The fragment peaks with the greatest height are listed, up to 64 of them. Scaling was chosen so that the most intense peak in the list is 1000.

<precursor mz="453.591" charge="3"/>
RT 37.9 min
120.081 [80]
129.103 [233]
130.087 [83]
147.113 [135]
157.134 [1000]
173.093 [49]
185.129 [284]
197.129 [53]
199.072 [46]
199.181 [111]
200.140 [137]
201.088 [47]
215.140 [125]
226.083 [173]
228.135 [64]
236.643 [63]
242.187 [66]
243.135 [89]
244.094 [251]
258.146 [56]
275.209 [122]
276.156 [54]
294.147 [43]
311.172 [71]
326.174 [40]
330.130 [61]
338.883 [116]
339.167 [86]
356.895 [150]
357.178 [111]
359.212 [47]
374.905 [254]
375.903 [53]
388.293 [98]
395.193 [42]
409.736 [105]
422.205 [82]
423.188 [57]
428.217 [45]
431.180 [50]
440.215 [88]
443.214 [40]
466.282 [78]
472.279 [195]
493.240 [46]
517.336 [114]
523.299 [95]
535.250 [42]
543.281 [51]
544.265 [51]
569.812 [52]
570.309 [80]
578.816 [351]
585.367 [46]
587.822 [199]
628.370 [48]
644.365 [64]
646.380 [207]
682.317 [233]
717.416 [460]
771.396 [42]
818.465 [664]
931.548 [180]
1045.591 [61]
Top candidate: ALENLTAEELKK
Match confidence: 99%
Modified residues: none; Calculated mass: 1357.7453 Da; Share of listed intensity explained: 73%; Cleavages seen: 11 of 11; Source protein: Apoptosis-associated speck-like protein containing a CARD (PYCARD, Q9ULZ3); Residues: 11-22; Precursor neutral mass: 1357.751 Da
Interpreted peaks: 157.134 -> a2, 818.465 -> y7, 717.416 -> y6, 578.816 -> y10-H2O²⁺, 185.129 -> b2, 244.094 -> internal EN, 129.103 -> y1-H2O, 646.380 -> y5, 587.822 -> y10²⁺, 931.548 -> y8, 226.083 -> internal EN-H2O, 200.140 -> internal NL-CO, 147.113 -> y1, 215.140 -> internal LT, 275.209 -> y2, 517.336 -> y4, 357.178 -> internal LEN, 409.736 -> y7²⁺, 388.293 -> y3, 523.299 -> y9²⁺, 243.135 -> internal LE, 339.167 -> internal LEN-H2O, 130.087 -> y1-NH3, 466.282 -> y8²⁺, 242.187 -> internal LK, 228.135 -> internal NL, 644.365 -> y11²⁺, 330.130 -> internal AEE, 1045.591 -> y9, 197.129 -> internal LT-H2O, 431.180 -> internal TAEE, 173.093 -> internal TA, 628.370 -> y5-H2O, 359.212 -> y6²⁺, 201.088 -> internal AE, 428.217 -> b4, 443.214 -> internal AEEL

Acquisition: Source species: Homo sapiens. Fragment ions were generated by HCD.